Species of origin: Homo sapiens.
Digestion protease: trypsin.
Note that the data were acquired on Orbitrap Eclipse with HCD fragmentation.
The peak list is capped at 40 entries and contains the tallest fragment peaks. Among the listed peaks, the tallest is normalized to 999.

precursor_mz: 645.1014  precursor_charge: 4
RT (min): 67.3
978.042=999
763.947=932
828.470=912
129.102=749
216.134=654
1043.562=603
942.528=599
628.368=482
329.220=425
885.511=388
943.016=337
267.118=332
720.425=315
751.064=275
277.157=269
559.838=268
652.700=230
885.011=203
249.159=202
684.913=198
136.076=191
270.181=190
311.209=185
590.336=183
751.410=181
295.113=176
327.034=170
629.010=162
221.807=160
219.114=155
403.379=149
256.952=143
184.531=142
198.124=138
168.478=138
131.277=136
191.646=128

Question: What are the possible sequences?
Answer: SKIYMADLESALHYILRIEVGR
Conf.: 0.99

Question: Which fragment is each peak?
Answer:
m/z 136.076: Y immonium
m/z 198.124: b2-H2O+
m/z 216.134: b2+
m/z 249.159: internal IY-CO
m/z 267.118: internal YM-CO
m/z 277.157: internal IY
m/z 295.113: internal YM
m/z 311.209: b3-H2O+
m/z 329.220: b3+
m/z 559.838: y9++
m/z 590.336: y15+++
m/z 628.368: y10++
m/z 684.913: y11++
m/z 720.425: y12++
m/z 763.947: y13++
m/z 828.470: y14++
m/z 885.011: y15++
m/z 885.511: y15++ isotope
m/z 942.528: y16++
m/z 978.042: y17++
m/z 1043.562: y18++

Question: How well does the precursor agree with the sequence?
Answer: The theoretical value, m/z 645.1019, yields a relative error of -0.8 ppm.

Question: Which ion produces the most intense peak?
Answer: m/z 978.042 is due to y17++, that is, the last 17 residues (ADLESALHYILRIEVGR), charge 2+.

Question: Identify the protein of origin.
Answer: Sulfhydryl oxidase 1 (QSOX1, O00391), residues 297 to 318.

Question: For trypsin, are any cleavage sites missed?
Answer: 2, C-terminal to K2 and R17.